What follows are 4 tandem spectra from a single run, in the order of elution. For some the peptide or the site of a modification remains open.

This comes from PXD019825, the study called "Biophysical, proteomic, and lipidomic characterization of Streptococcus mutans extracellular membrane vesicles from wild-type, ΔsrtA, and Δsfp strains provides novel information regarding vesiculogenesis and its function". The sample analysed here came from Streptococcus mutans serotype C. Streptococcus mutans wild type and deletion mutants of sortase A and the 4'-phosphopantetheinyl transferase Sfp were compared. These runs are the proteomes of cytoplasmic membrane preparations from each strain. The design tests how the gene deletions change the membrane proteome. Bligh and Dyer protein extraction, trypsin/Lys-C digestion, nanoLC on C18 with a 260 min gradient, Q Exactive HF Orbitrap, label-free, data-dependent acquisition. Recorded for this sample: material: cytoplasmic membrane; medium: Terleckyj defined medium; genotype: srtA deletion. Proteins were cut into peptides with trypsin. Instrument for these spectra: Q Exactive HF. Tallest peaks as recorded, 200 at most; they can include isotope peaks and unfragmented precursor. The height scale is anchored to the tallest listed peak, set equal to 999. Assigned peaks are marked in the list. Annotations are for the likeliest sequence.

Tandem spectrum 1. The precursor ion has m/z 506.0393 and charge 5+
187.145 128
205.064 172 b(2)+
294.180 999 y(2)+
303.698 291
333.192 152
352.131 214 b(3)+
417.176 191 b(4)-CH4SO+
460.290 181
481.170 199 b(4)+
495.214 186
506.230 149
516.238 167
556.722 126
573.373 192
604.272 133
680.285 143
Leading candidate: M(ox)GFEVEASHHEVAIGQHEIDFK
Estimated confidence: tentative
Other possibilities: none close

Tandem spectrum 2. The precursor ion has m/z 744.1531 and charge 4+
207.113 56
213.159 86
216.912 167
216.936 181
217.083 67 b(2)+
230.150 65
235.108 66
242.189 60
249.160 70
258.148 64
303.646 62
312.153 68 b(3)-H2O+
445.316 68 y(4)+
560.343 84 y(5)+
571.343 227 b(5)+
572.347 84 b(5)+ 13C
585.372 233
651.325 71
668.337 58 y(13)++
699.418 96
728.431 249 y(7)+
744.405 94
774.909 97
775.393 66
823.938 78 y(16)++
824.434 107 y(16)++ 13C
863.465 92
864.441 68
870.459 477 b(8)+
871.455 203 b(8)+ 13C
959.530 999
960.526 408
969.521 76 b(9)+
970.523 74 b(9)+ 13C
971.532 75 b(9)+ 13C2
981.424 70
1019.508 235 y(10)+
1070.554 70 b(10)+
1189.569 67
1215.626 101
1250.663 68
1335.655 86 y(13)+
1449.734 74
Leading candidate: DTLKIPSDVTSGIVVLSTQSGM(ox)PADGKLK
Estimated confidence: fairly confident
Other possibilities: none close
Calculated mass: 2972.5740 Da | Precursor mass error: +3.1 ppm | Backbone bonds with an ion: 11 of 28 | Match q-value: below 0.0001

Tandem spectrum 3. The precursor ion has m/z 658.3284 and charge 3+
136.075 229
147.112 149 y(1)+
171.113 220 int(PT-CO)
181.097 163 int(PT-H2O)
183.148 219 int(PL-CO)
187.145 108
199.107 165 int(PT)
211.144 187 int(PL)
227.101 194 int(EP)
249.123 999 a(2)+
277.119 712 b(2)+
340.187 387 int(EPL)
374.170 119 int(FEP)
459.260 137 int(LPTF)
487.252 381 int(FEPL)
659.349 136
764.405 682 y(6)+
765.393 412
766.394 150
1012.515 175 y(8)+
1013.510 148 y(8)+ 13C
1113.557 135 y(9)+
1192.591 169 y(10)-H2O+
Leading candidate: FEFEPLPTFTPELFMK
Estimated confidence: fairly confident
Other possibilities: none close
Calculated mass: 1971.9692 Da | Precursor mass error: -3.0 ppm | Backbone bonds with an ion: 5 of 15 | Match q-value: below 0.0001

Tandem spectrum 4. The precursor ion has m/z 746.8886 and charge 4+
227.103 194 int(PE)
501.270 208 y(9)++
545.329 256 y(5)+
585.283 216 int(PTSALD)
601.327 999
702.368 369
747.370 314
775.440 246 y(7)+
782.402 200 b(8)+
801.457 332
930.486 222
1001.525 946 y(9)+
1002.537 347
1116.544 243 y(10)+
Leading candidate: ALSVNPEAILFDEPTSALDPEMVGEVLK
Estimated confidence: tentative
Other possibilities: none close